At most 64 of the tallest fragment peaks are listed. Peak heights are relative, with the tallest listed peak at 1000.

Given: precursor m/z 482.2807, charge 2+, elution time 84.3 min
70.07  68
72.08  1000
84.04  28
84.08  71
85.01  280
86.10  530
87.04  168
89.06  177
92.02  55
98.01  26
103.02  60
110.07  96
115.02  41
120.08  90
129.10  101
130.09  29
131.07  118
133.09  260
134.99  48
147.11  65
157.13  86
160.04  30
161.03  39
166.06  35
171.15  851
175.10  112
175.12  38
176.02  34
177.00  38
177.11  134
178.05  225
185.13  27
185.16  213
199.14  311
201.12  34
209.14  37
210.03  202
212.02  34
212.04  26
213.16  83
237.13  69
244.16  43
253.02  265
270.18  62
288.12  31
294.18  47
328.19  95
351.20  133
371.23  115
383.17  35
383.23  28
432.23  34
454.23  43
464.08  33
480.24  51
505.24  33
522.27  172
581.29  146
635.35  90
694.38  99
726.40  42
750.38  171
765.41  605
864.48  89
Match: VVALTEGFK
Est. probability: 99%
Modified residues: none
Formula: C45H74N10O13
Monoisotopic mass: 962.5437 Da
Precursor error: +3.3 ppm
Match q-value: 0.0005
Residues the ladder does not order: none
Matched peaks:
ion	m/z
imm(V)	72.08
imm(E-H2O)	84.04
imm(K-NH3)	84.08
imm(L/I)	86.10
imm(F)	120.08
y(1)-H2O	129.10
y(1)-NH3	130.09
y(1)	147.11
internal-AL-CO	157.13
a(2)	171.15
internal-AL	185.13
b(2)	199.14
b(3)	270.18
internal-TEG	288.12
y(2)	294.18
y(3)	351.20
y(4)	480.24
y(5)	581.29
y(6)	694.38
y(7)	765.41
y(8)	864.48

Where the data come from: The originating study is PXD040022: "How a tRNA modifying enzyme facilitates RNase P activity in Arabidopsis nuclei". Origin (species): Nicotiana benthamiana. The study examines protein partners of Arabidopsis nuclear RNase P and RNase Z, focusing on the tRNA methyltransferase TRM1A. Tagged Arabidopsis TRM1A (CFP-HA) was transiently expressed in Nicotiana benthamiana leaves, alone or together with FLAG-tagged nuclear RNase Z (TRZ3), and co-purifying proteins were identified by immunoprecipitation and mass spectrometry in triplicate. Experimental condition: material: leaves; extract: immunoprecipitation. Enzyme: trypsin. The instrument was Q Exactive.